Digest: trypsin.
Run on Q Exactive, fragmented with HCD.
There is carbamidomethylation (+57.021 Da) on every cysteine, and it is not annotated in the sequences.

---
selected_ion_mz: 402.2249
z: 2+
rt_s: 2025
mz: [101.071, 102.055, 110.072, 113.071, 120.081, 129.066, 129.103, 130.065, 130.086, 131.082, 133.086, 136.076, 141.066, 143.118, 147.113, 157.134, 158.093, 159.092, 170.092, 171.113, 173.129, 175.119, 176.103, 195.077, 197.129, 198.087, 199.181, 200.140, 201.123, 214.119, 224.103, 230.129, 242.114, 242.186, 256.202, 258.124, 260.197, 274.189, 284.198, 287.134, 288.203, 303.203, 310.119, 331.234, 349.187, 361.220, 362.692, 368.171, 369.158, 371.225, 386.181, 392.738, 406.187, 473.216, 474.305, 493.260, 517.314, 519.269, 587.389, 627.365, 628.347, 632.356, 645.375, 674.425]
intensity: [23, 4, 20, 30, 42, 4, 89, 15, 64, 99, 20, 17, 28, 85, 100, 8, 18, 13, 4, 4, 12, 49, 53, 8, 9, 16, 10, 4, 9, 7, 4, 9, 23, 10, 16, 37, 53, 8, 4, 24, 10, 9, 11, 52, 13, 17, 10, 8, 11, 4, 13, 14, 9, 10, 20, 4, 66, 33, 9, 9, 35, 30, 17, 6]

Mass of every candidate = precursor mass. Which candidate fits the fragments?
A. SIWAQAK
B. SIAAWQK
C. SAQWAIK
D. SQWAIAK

C fits best. Match counts for b and y ions: 2 for A, 2 for B, 7 for C and 3 for D.

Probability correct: 99%
What each peak is: 101.07 immonium Q, 129.10 y1-H2O, 130.09 y1-NH3, 131.08 a2, 141.07 b2-H2O, 147.11 y1, 159.09 immonium W, 242.19 y2-H2O, 260.20 y2, 287.13 b3, 331.23 y3, 386.18 int(AQW), 473.22 b4, 517.31 y4, 628.35 y5-NH3, 645.38 y5